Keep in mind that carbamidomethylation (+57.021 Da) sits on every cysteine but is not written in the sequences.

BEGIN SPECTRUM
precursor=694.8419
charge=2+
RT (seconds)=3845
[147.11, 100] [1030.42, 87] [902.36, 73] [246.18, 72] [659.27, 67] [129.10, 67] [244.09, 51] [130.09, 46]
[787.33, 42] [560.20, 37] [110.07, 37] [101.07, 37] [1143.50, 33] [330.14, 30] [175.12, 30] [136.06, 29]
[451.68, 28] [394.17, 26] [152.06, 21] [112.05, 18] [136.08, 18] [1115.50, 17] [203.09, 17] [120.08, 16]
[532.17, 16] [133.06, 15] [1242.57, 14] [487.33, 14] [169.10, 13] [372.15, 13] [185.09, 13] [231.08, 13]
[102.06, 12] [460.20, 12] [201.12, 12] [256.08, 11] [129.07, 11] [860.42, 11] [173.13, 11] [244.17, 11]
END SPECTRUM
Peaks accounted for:
y1 +K 147.11
y2 +V 246.18
y4 +QI 487.33
b2 +M[+15.9949]T[-18.0106] 231.08
b5 +AEE 560.20
b6 +V 659.27
b7 +Q 787.33
b8 +D 902.36
b9 +Q 1030.42
b10 +I 1143.50
b11 +V 1242.57
y1-H2O 129.10
y1-NH3 130.09
a2 203.09
a10 1115.50
int QD 244.09
int QDQ 372.15
immonium Q 101.07
immonium E 102.06
Sequence: M[+15.9949]T[-18.0106]AEEVQDQIVK [0.50]; M[+15.9949]TAEEVQD[-18.0106]QIVK [0.15]; M[+15.9949]TAEE[-18.0106]VQDQIVK [0.10]; M[+15.9949]TAE[-18.0106]EVQDQIVK [0.10]
The site of the modification is ambiguous.
Species: Caenorhabditis elegans; Precursor neutral mass: 1387.669 Da

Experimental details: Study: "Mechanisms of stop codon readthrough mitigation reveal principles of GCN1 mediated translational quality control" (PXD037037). The study covers Caenorhabditis elegans and Homo sapiens. Digested with trypsin. Spectra were recorded on Q Exactive HF using HCD fragmentation.